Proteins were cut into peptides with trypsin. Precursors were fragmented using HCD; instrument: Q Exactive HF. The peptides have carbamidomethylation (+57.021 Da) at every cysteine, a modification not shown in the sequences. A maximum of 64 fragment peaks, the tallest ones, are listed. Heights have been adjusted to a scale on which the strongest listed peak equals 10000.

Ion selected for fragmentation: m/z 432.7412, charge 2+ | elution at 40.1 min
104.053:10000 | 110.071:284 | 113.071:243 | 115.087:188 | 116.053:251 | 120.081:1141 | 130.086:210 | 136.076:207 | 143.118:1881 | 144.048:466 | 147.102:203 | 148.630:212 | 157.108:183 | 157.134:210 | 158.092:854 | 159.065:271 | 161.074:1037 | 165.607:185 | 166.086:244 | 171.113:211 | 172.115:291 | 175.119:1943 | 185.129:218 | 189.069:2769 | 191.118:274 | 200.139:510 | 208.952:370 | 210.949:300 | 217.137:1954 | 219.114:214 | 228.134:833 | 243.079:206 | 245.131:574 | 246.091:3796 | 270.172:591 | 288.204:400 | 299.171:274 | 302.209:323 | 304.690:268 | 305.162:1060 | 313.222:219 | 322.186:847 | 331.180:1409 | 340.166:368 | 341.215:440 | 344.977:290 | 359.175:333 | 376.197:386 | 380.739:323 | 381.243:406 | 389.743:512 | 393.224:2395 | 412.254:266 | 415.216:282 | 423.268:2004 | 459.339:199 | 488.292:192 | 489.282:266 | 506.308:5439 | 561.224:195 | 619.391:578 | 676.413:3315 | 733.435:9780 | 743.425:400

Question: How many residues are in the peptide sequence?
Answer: 8 amino acid residues.

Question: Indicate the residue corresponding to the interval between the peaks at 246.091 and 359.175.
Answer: The distance between the peaks is 113.084, which fits the residue mass of leucine or isoleucine (L/I), 113.084.

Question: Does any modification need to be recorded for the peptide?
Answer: No, nothing to report.

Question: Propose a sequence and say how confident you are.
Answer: MGGILAFR (99%)

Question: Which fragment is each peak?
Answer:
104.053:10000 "imm M" | 110.071:284 "?" | 113.071:243 "?" | 115.087:188 "?" | 116.053:251 "?" | 120.081:1141 "imm F" | 130.086:210 "?" | 136.076:207 "?" | 143.118:1881 "internal-GI-28" | 144.048:466 "?" | 147.102:203 "?" | 148.630:212 "?" | 157.108:183 "y(1)-18" | 157.134:210 "internal-LA-28" | 158.092:854 "y(1)-17" | 159.065:271 "?" | 161.074:1037 "a(2)" | 165.607:185 "?" | 166.086:244 "?" | 171.113:211 "internal-GI" | 172.115:291 "?" | 175.119:1943 "y(1)" | 185.129:218 "internal-LA" | 189.069:2769 "b(2)" | 191.118:274 "internal-AF-28" | 200.139:510 "?" | 208.952:370 "?" | 210.949:300 "?" | 217.137:1954 "?" | 219.114:214 "internal-AF" | 228.134:833 "internal-GGI" | 243.079:206 "?" | 245.131:574 "?" | 246.091:3796 "b(3)" | 270.172:591 "?" | 288.204:400 "?" | 299.171:274 "?" | 302.209:323 "?" | 304.690:268 "?" | 305.162:1060 "y(2)-17" | 313.222:219 "?" | 322.186:847 "y(2)" | 331.180:1409 "a(4)" | 340.166:368 "?" | 341.215:440 "internal-GGIL" | 344.977:290 "?" | 359.175:333 "b(4)" | 376.197:386 "y(3)-17" | 380.739:323 "?" | 381.243:406 "?" | 389.743:512 "?" | 393.224:2395 "y(3)" | 412.254:266 "?" | 415.216:282 "?" | 423.268:2004 "?" | 459.339:199 "?" | 488.292:192 "?" | 489.282:266 "y(4)-17" | 506.308:5439 "y(4)" | 561.224:195 "?" | 619.391:578 "y(5)" | 676.413:3315 "y(6)" | 733.435:9780 "y(7)" | 743.425:400 "?"

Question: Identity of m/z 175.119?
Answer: m/z 175.119 = y(1); the last residue (R), charge 1+.

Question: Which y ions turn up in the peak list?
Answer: y1, y2, y3, y4, y5, y6 and y7.

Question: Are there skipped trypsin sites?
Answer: It has none.

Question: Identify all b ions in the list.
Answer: b2, b3 and b4.